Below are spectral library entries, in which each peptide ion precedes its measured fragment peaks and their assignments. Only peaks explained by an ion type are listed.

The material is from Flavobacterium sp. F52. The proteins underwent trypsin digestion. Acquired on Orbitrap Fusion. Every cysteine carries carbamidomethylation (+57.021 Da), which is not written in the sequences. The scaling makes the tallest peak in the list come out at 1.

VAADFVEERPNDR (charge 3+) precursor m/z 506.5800
    674.815; 1.000 [y11²⁺ 13C]
    674.313; 0.979 [y11²⁺]
    709.832; 0.943 [y12²⁺]
    581.286; 0.286 [y9²⁺]
    898.390; 0.058 [y7-NH3]
    393.690; 0.057 [y6²⁺]
    701.317; 0.051 [y12-NH3²⁺]
    458.221; 0.050 [y7²⁺]
    665.795; 0.047 [y11-NH3²⁺]
    501.245; 0.043 [y4]
Match confidence: 99%

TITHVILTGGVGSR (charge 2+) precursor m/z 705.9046
    859.496; 1.000 [y9]
    552.311; 0.694 [b5]
    598.838; 0.638 [y12²⁺]
    746.412; 0.559 [y8]
    548.314; 0.475 [y11²⁺]
    633.328; 0.449 [y7]
    453.242; 0.410 [b4]
    958.566; 0.356 [y10]
    665.396; 0.222 [b6]
    532.283; 0.171 [y6]
    696.900; 0.119 [parent-H2O²⁺]
    778.479; 0.106 [b7]
    524.319; 0.096 [a5]
    425.247; 0.090 [a4]
    435.232; 0.089 [b4-H2O]
    239.114; 0.069 [int. TH]
    338.182; 0.058 [int. THV]
    879.530; 0.051 [b8]
    1095.622; 0.050 [y11]
    475.257; 0.044 [y5]
    451.261; 0.038 [int. ITHV]
Match confidence: 99%

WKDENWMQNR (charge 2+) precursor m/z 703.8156
    1092.451; 1.000 [y8]
    610.774; 0.941 [y9²⁺]
    673.294; 0.780 [b5]
    695.300; 0.733 [parent-NH3²⁺]
    694.818; 0.498 [parent-H2O²⁺]
    848.374; 0.425 [y6]
    734.341; 0.247 [y5]
    417.218; 0.241 [y3]
    315.185; 0.209 [b2]
    298.159; 0.200 [b2-NH3]
    548.263; 0.198 [y4]
    977.424; 0.174 [y7]
    413.182; 0.148 [b3-NH3]
Match confidence: 99%